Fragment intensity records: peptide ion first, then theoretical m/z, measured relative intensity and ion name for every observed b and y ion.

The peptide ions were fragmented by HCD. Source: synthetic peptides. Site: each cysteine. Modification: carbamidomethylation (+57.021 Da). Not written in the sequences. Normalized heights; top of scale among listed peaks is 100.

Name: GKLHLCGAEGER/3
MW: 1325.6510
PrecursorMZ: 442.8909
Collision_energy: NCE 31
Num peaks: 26
175.119 40 y1
186.124 24 b2
218.637 8 b4 2+
275.179 8 b5 2+
299.208 6 b3
304.162 4 y2
355.194 14 b6 2+
361.183 88 y3
383.705 13 b7 2+
389.661 18 y7 2+
419.224 22 b8 2+
436.267 51 b4
446.203 6 y8 2+
483.745 6 b9 2+
490.226 95 y4
512.256 8 b10 2+
514.733 42 y9 2+
549.351 23 b5
561.263 35 y5
571.275 60 y10 2+
576.777 7 b11 2+
618.284 100 y6
766.403 8 b7
778.315 59 y7
837.440 12 b8
891.399 42 y8

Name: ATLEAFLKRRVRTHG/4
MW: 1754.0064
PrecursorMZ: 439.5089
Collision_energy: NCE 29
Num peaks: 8
173.092 30 b2
213.098 1 y2
447.606 15 y11 3+
490.620 34 y12 3+
528.314 100 y13 3+
561.997 45 y14 3+
670.905 4 y11 2+
735.426 4 y12 2+

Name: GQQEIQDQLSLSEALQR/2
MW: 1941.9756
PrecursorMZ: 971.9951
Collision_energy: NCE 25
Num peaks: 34
175.119 21 y1
186.087 17 b2
303.178 28 y2
314.146 23 b3
416.262 25 y3
443.188 54 b4
487.299 35 y4
556.273 49 b5
616.341 24 y5
684.331 16 b6
694.362 1 y12 2+
703.373 79 y6
750.904 2 y13 2+
799.358 13 b7
815.426 1 y14 2+
816.457 33 y7
879.455 18 y15 2+
903.489 100 y8
927.417 14 b8
1016.573 47 y9
1040.501 27 b9
1127.533 5 b10
1144.632 30 y10
1240.617 10 b11
1259.659 58 y11
1327.649 3 b12
1387.718 79 y12
1456.691 2 b13
1500.802 26 y13
1527.729 3 b14
1629.844 15 y14
1640.813 3 b15
1757.903 3 y15
1768.871 2 b16

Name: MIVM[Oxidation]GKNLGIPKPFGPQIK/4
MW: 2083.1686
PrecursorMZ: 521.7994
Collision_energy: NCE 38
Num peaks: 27
147.113 19 y1
245.132 19 b2
260.197 9 y2
344.200 2 b3
345.203 3 y6 2+
393.729 16 y7 2+
457.777 4 y8 2+
470.282 5 y13 3+
485.308 11 y4
491.236 2 b4
506.303 10 y9 2+
537.296 2 b10 2+
542.330 27 y5
580.999 3 y16 3+
591.356 2 y11 2+
647.898 4 y12 2+
676.352 2 b6
689.398 20 y6
704.919 3 y13 2+
786.451 100 y7
790.395 2 b7
797.477 5 y15 2+
870.995 3 y16 2+
914.546 7 y8
1011.599 33 y9
1181.704 4 y11
1294.788 2 y12

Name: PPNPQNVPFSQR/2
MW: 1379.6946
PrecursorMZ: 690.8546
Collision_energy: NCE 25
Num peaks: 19
175.119 13 y1
195.113 3 b2
309.156 66 b3
406.208 3 b4
536.780 58 y9 2+
537.278 22 y4
593.802 37 y10 2+
634.331 88 y5
642.328 92 y11 2+
648.310 5 b6
733.399 19 y6
747.378 32 b7
847.442 21 y7
975.501 10 y8
991.500 4 b9
1072.553 100 y9
1078.532 3 b10
1186.596 23 y10
1283.649 10 y11

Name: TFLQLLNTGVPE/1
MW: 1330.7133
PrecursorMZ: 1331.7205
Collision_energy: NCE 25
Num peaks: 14
245.113 16 y2
249.123 4 b2
362.207 6 b3
490.266 21 b4
603.350 53 b5
616.294 4 y6
716.434 53 b6
729.378 9 y7
830.477 27 b7
842.462 5 y8
931.525 46 b8
970.520 39 y9
988.546 41 b9
1087.615 100 b10

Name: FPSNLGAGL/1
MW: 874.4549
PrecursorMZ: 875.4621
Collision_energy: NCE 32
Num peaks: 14
132.102 4 y1
189.123 19 y2
245.128 40 b2
260.160 6 y3
317.182 12 y4
332.160 23 b3
430.266 16 y5
446.203 100 b4
544.309 8 y6
559.287 82 b5
616.309 29 b6
687.346 32 b7
728.394 53 y8
744.367 17 b8

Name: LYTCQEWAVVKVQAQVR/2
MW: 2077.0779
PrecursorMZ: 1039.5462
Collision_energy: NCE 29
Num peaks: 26
175.119 15 y1
277.155 15 b2
402.246 10 y3
473.283 22 y4
601.342 51 y5
642.383 7 y11 2+
666.292 11 b5
700.410 54 y6
770.933 8 y13 2+
795.334 21 b6
828.505 73 y7
850.949 30 y14 2+
901.473 78 y15 2+
927.573 97 y8
981.413 11 b7
983.004 20 y16 2+
1026.642 87 y9
1052.451 20 b8
1097.679 100 y10
1151.519 14 b9
1250.587 12 b10
1283.758 85 y11
1412.801 38 y12
1477.751 12 b12
1540.859 16 y13
1700.890 8 y14

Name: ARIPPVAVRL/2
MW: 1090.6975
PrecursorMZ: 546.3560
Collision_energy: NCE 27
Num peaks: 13
132.102 28 y1
228.146 46 b2
268.171 13 b5 2+
341.230 33 b3
376.245 65 y7 2+
480.809 73 b9 2+
510.837 7 y9 2+
634.404 14 b6
654.430 15 y6
705.441 27 b7
751.482 100 y7
804.509 21 b8
864.567 73 y8

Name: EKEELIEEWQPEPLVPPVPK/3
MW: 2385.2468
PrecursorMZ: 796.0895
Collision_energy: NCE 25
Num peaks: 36
147.113 1 y1
244.166 17 y2
258.145 3 b2
269.173 2 y5 2+
387.187 2 b3
423.776 85 y8 2+
440.287 1 y4
488.297 1 y9 2+
500.745 2 b8 2+
516.230 3 b4
536.824 72 y10 2+
537.340 100 y5
593.785 6 b9 2+
600.853 5 y11 2+
629.314 7 b5
636.408 10 y6
657.814 19 b10 2+
693.893 2 y12 2+
706.341 3 b11 2+
742.398 19 b6
749.492 4 y7
770.862 8 b12 2+
819.388 1 b13 2+
822.935 1 y14 2+
846.545 94 y8
871.441 8 b7
875.930 1 b14 2+
925.465 3 b15 2+
975.587 4 y9
1000.483 17 b8
1072.640 78 y10
1186.563 11 b9
1200.699 2 y11
1314.621 31 b10
1540.717 7 b12
1849.922 1 b15

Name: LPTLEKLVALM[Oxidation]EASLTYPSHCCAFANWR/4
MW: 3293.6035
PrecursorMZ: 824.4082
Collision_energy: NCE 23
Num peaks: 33
175.119 16 y1
211.144 22 b2
312.192 11 b3
469.201 5 y11 3+
539.847 9 b10 2+
611.256 9 y9 2+
613.365 8 b11 2+
677.886 23 b12 2+
693.347 9 y5
703.298 68 y11 2+
713.405 32 b13 2+
739.649 8 y18 3+
764.384 22 y6
777.343 9 y19 3+
784.830 47 y12 2+
795.497 6 b7
835.354 72 y13 2+
863.987 8 b16 2+
891.896 28 y14 2+
894.566 15 b8
914.438 11 y23 3+
935.412 100 y15 2+
957.452 15 y24 3+
965.603 18 b9
970.930 41 y16 2+
1028.829 37 y26 3+
1035.451 34 y17 2+
1037.561 6 b19 2+
1078.687 16 b10
1108.969 21 y18 2+
1201.030 9 y20 2+
1221.504 8 y9
1405.589 12 y11

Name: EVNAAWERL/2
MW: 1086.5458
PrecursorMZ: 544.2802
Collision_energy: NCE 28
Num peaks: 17
132.102 1 y1
229.118 18 b2
288.203 13 y2
302.166 3 y4 2+
337.685 1 y5 2+
343.161 12 b3
414.198 6 b4
417.246 29 y3
430.225 3 y7 2+
479.759 1 y8 2+
485.235 3 b5
603.325 100 y4
674.362 100 y5
745.399 44 y6
800.357 1 b7
859.442 98 y7
958.510 1 y8

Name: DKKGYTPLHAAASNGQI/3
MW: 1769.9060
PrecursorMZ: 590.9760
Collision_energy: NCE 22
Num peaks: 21
132.102 30 y1
244.129 2 b2
260.160 5 y2
317.182 3 y3
347.182 2 b6 2+
372.224 1 b3
452.250 1 b8 2+
518.257 1 y5
520.780 4 b9 2+
556.298 3 b10 2+
591.817 9 b11 2+
592.309 3 b5
627.336 15 b12 2+
670.852 16 b13 2+
693.357 2 b6
727.873 43 b14 2+
756.384 50 b15 2+
764.399 1 y15 2+
820.413 100 b16 2+
903.493 1 b8
1253.664 1 b12

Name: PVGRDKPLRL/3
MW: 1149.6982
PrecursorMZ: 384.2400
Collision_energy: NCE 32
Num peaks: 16
132.102 6 y1
197.128 6 b2
249.674 3 y4 2+
263.143 3 b5 2+
288.203 5 y2
327.190 2 b6 2+
401.287 7 y3
432.259 3 b8 2+
477.796 56 y8 2+
498.340 21 y4
510.309 2 b9 2+
525.278 2 b5
527.330 100 y9 2+
626.435 13 y5
653.373 6 b6
741.462 5 y6